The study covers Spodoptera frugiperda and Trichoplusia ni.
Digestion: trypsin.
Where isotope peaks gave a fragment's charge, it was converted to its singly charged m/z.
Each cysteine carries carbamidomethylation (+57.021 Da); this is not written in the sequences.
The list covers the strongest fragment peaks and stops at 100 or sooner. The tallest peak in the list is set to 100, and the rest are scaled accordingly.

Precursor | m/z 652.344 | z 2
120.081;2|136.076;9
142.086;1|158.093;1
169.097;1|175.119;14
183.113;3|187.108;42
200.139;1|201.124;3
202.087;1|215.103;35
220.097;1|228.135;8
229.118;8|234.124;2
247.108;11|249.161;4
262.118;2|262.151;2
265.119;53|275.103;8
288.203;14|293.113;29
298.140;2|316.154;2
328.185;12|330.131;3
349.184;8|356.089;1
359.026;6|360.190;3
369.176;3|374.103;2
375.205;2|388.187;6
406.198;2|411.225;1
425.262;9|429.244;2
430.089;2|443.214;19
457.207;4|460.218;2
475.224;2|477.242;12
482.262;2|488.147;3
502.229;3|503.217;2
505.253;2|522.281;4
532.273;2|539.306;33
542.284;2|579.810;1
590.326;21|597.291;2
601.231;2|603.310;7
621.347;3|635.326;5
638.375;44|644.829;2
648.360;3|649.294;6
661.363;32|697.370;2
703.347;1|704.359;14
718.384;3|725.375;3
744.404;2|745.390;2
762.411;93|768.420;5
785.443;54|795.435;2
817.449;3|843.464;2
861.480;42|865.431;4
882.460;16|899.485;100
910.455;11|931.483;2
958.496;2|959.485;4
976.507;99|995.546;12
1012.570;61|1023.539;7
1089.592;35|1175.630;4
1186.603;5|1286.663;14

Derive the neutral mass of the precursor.
By the relation M = (m/z − 1.00728) × 2, M is 1302.673 Da.

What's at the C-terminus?
Arginine [R].

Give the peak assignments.
  175.119 y1+
  262.151 y2+
  349.184 y3+
  477.242 y4+
  590.326 y5+
  661.363 y6+
  762.411 y7+
  861.480 y8+
  976.507 y9+
  1089.592 y10+
  215.103 b2+
  328.185 b3+
  443.214 b4+
  542.284 b5+
  158.093 y1-NH3+
  460.218 y4-NH3+
  744.404 y7-H2O+
  745.390 y7-NH3+
  843.464 y8-H2O+
  958.496 y9-H2O+
  959.485 y9-NH3+
  187.108 a2+
  183.113 internal-VT-H2O
  201.124 internal-VT
  229.118 internal-ID

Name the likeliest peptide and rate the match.
DVIDVTALQSSR
Confidence in the match: secure, 99%
Not ruled out: none close

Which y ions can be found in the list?
y1, y2, y3, y4, y5, y6, y7, y8, y9 and y10.